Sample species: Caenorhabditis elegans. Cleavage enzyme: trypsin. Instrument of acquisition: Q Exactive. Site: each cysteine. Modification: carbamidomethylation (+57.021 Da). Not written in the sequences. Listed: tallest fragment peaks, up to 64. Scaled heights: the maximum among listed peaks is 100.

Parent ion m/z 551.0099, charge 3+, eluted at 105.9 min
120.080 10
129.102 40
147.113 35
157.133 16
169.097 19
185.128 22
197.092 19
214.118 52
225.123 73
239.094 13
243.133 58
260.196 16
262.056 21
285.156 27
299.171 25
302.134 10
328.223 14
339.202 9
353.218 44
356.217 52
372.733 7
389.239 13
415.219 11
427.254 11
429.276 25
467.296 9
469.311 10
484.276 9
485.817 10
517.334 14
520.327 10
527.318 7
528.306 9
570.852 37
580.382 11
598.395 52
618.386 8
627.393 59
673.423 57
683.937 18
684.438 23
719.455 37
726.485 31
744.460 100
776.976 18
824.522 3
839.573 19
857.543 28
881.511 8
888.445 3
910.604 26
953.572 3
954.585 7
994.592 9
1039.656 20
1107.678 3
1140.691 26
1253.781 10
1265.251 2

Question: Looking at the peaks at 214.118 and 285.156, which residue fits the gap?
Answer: The observed gap, 71.038, agrees with the residue mass of alanine (A), 71.037.

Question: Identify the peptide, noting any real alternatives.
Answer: VNALLTEAIKPQILK
ID confidence: 0.99

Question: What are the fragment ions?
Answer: 147.113 -> y1, 260.196 -> y2, 598.395 -> y5, 726.485 -> y6, 839.573 -> y7, 910.604 -> y8, 1039.656 -> y9, 520.327 -> y9^2+, 1140.691 -> y10, 570.852 -> y10^2+, 1253.781 -> y11, 627.393 -> y11^2+, 683.937 -> y12^2+, 719.455 -> y13^2+, 214.118 -> b2, 285.156 -> b3, 527.318 -> b10^2+, 129.102 -> y1-18, 618.386 -> y11-18^2+, 197.092 -> b2-17, 299.171 -> NAL internal, 302.134 -> TEA internal, 328.223 -> LLT internal, 339.202 -> PQI internal, 415.219 -> LTEA internal, 467.296 -> IKPQ internal, 684.438 -> y12^2+ isotope